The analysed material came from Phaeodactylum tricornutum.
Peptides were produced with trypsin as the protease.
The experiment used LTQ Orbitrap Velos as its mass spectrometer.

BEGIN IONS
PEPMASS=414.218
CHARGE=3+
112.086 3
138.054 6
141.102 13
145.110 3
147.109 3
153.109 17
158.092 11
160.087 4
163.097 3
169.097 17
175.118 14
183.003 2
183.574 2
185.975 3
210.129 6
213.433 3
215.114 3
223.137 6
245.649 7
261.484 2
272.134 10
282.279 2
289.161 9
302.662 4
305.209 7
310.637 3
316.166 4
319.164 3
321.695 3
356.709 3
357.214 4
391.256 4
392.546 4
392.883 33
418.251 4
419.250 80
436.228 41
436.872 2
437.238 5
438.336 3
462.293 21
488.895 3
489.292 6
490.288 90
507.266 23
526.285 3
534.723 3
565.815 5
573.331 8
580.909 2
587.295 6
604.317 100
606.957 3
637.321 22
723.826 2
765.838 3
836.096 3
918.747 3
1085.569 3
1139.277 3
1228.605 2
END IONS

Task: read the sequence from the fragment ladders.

With m/z 414.218 and charge 3+, the precursor has a neutral mass of 1239.632 Da.

Start at 19.018 (water plus a proton) and follow the y series from the C-terminus:
y1 175.118: +156.100 = R
y(n) 289.161: +114.043 = tentatively N, or G + G
y(n) 436.228: +147.067 = F
y(n) 507.266: +71.038 = A
y(n) 604.317: +97.051 = P
Going from the last y ion to the whole peptide (MH+): 636.32 = a gap of unknown composition

b ladder from the N-terminus, baseline proton = 1.007:
b1 419.250: +418.243 = N with the terminal +304.21
b2 490.288: +71.038 = A
b3 637.321: +147.033 = M(+15.99)

From these steps alone: (itraq8)-NAM(ox)PAF[gap 114.043]R.

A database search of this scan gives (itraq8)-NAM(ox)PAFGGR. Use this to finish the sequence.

The gap of 114.043 is GG, calculated 114.043.
Its calculated mass is 1239.634 Da, and the precursor gives 1239.632.

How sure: very strong
Annotation: y1 at 175.118 | y3 at 289.161 | y4 at 436.228 | y5 at 507.266 | y6 at 604.317 | y6^2 at 302.662 | b1 at 419.250 | b2 at 490.288 | b3 at 637.321 | y1-17 at 158.092 | y2-17 at 215.114 | y3-17 at 272.134 | y6-17 at 587.295 | b3-64 at 573.331 | a1 at 391.256 | a2 at 462.293 | prec-64^3 at 392.883 | int. PA-28 at 141.102 | int. PA at 169.097 | int. PAF at 316.166 | imm R-17 at 112.086 | cleaved tag at 305.209